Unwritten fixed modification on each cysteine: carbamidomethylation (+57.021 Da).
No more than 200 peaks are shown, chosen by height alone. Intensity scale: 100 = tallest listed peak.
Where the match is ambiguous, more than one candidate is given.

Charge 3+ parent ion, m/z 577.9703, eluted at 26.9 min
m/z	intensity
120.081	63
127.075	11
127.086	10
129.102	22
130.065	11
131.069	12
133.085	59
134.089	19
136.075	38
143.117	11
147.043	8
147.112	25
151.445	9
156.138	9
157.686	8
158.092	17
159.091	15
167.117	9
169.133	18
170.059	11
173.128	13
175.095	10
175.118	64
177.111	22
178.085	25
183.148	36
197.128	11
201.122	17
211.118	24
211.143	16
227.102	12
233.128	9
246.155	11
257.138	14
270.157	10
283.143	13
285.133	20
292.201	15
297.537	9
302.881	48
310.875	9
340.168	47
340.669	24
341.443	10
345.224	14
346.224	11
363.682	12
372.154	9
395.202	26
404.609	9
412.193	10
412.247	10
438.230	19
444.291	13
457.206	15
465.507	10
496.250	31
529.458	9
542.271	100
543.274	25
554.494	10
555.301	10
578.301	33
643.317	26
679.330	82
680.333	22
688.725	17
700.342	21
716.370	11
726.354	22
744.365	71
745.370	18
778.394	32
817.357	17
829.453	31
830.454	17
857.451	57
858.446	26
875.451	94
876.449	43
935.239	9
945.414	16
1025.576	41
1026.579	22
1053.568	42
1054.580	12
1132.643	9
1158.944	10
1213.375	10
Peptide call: [Acetyl]-ARPEFTLPVHFYGR
Confidence: toss-up, 60%
Neutral mass: 1730.889 Da
Ion assignments: immonium F (120.081), immonium Y (136.075), y1-NH3 (158.092), int. PV-CO (169.133), y1 (175.118), int. LP-CO (183.148), int. PV (197.128), int. LP (211.143), int. PE (227.102), int. HF-CO (257.138), b2 (270.157), int. HF (285.133), y5²⁺ (340.168), y5²⁺ iso1 (340.669), b6-H2O²⁺ (363.682), y3 (395.202), y7²⁺ (438.230), b4 (496.250), y4 (542.271), y4 iso1 (543.274), b5 (643.317), y5 (679.330), y5 iso1 (680.333), a6 (716.370), b6-H2O (726.354), b6 (744.365), b6 iso1 (745.370), y6 (778.394), a7 (829.453), a7 iso1 (830.454), b7 (857.451), b7 iso1 (858.446), y7 (875.451), y7 iso1 (876.449), a9 (1025.576), a9 iso1 (1026.579), b9 (1053.568), b9 iso1 (1054.580)

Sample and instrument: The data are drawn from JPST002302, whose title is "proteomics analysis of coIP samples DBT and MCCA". The specimen is from Mus musculus. The sample: treatment: anti-MCCA antibody pull-down. Peptides were generated by digestion with trypsin. Spectra were recorded on Q Exactive using HCD fragmentation.